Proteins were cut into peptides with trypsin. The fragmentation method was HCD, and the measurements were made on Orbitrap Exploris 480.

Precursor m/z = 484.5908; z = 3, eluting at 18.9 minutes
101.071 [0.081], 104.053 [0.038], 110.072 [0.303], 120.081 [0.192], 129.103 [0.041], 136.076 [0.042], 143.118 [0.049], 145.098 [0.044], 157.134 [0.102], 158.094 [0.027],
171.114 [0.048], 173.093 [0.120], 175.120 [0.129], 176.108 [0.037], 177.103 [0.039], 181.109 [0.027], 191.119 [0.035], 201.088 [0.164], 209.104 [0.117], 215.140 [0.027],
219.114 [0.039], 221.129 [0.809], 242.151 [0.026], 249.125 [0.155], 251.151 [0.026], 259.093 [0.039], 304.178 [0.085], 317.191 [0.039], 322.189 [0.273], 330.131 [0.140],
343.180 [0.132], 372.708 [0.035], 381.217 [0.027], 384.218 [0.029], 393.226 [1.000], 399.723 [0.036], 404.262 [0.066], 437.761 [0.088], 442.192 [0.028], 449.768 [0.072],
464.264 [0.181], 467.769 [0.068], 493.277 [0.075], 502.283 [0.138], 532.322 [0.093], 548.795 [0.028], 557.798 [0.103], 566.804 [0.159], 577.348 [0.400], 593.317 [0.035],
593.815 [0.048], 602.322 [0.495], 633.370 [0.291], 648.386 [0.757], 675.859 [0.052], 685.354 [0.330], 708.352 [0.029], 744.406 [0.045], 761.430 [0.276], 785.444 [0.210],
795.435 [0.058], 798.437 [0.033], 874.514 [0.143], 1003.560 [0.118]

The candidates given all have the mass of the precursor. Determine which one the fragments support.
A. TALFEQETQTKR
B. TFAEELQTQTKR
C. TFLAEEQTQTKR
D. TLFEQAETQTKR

B; TFAEELQTQTKR.

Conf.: firm
Matched peaks: 101.071 = imm Q; 120.081 = imm F; 158.094 = y1-NH3; 173.093 = int(AE-CO); 175.120 = y1; 191.119 = int(FA-CO); 201.088 = int(AE); 219.114 = int(FA); 221.129 = a2; 242.151 = int(LQ); 249.125 = b2; 259.093 = int(EE); 317.191 = y5 2+; 330.131 = int(AEE); 372.708 = y6-NH3 2+; 381.217 = y6 2+; 404.262 = y3; 437.761 = y7 2+; 493.277 = y8-H2O 2+; 502.283 = y8 2+; 532.322 = y4; 557.798 = y9-H2O 2+; 566.804 = y9 2+; 593.317 = y10-H2O 2+; 593.815 = y10-NH3 2+; 602.322 = y10 2+; 633.370 = y5; 675.859 = y11 2+; 744.406 = y6-NH3; 761.430 = y6; 874.514 = y7; 1003.560 = y8